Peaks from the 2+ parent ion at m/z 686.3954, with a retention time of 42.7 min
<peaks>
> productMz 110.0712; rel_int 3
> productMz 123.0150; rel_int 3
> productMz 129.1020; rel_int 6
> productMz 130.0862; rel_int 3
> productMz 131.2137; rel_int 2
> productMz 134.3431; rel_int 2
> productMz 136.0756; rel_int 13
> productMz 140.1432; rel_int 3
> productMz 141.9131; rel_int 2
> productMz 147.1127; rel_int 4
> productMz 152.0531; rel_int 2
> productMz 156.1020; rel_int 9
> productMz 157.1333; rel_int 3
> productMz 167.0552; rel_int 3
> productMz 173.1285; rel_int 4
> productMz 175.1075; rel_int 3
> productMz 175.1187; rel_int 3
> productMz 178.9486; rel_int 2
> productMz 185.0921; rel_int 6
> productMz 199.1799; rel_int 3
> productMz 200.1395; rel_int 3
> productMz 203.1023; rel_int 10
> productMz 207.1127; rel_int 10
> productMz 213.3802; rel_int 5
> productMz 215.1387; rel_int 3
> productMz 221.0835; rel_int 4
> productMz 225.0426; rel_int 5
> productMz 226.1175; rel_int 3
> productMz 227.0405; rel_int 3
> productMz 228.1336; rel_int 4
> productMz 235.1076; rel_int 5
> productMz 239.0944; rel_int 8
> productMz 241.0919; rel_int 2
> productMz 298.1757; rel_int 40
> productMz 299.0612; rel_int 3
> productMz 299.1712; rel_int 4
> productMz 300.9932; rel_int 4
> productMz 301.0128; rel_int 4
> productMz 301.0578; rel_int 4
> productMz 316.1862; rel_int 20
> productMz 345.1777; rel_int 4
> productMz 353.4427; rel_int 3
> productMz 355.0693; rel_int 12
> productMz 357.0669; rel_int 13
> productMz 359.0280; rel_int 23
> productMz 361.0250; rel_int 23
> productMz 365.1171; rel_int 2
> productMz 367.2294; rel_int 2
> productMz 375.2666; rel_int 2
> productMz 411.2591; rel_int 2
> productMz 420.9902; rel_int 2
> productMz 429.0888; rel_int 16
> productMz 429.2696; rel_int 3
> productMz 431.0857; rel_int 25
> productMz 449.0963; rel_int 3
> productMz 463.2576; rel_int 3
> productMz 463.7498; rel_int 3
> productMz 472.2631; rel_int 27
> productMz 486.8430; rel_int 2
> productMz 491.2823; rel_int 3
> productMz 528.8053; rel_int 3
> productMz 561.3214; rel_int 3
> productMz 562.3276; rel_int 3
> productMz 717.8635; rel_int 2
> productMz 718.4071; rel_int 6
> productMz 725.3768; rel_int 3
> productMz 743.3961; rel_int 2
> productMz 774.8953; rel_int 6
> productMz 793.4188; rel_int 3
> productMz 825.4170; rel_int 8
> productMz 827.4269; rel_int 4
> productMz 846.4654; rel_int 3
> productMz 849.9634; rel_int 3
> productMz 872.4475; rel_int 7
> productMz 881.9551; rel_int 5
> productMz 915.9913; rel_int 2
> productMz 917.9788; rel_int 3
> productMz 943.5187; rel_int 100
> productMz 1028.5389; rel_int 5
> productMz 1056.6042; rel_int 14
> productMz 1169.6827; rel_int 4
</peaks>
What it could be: {"TTILPQTEK[Lactyl]LR": "fairly confident"}
Matched intensity: 44%; Bond coverage: 6 of 10; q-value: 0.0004; Protein: alanine transaminase (LOC113203481, A0A9C6XR38); Location: 394-404; Residues the ladder does not order: T7-L10
What each peak is:
a2: 175.1075
y1: 175.1187
b2-H2O: 185.0921
b2: 203.1023
int(TI): 215.1387
int(PQ): 226.1175
b3-H2O: 298.1757
b3: 316.1862
b4-H2O: 411.2591
b4: 429.2696
y7-H2O++: 463.2576
y7-NH3++: 463.7498
y7++: 472.2631
y8++: 528.8053
y5: 718.4071
y6: 846.4654
y7: 943.5187
y8: 1056.6042
y9: 1169.6827

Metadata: Species of origin: Frankliniella sp. BIOUG14947-G11. Proteins were digested with trypsin. Instrument: Q Exactive HF; fragmentation: HCD.